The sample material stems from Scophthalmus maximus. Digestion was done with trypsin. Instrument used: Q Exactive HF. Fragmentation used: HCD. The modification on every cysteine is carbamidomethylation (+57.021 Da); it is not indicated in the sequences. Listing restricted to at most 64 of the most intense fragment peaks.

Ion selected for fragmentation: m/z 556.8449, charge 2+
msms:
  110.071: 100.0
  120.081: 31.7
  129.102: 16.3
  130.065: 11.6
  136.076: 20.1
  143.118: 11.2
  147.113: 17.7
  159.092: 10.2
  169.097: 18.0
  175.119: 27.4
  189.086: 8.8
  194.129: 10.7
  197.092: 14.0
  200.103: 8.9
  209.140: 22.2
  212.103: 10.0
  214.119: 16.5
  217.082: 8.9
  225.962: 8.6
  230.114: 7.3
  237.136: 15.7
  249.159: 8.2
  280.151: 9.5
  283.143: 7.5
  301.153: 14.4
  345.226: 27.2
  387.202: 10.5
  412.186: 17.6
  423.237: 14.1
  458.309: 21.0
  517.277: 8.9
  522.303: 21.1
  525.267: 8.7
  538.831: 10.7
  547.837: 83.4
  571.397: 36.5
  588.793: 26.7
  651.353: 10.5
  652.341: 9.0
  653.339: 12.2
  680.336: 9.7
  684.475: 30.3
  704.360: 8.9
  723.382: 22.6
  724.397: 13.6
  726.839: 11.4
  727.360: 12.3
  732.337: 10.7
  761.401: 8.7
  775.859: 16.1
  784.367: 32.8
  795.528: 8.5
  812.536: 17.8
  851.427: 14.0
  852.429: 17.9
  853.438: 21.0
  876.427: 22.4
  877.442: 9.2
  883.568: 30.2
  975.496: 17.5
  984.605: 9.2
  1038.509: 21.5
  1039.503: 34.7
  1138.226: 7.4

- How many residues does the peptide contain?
  It contains 10 residues.

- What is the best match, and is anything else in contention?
  QTAQLLLGLR (prob. 99%)

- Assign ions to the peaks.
  y1 at 175.119; y3 at 345.226; y4 at 458.309; y5 at 571.397; y6 at 684.475; y7 at 812.536; y8 at 883.568; y9 at 984.605; b2 at 230.114; b3 at 301.153; b2-H2O at 212.103; b3-H2O at 283.143; b4-NH3 at 412.186; b5-NH3 at 525.267; parent-H2O++ at 547.837

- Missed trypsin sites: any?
  Missed sites: 0.

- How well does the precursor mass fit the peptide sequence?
  Since the calculated m/z is 556.8429, the error works out to +3.5 ppm.

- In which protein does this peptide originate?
  Zinc finger protein 865 (SMAX5B_007813, A0A2U9B2N7), residues 67 to 76; the same sequence is also encoded elsewhere (other genes: 2).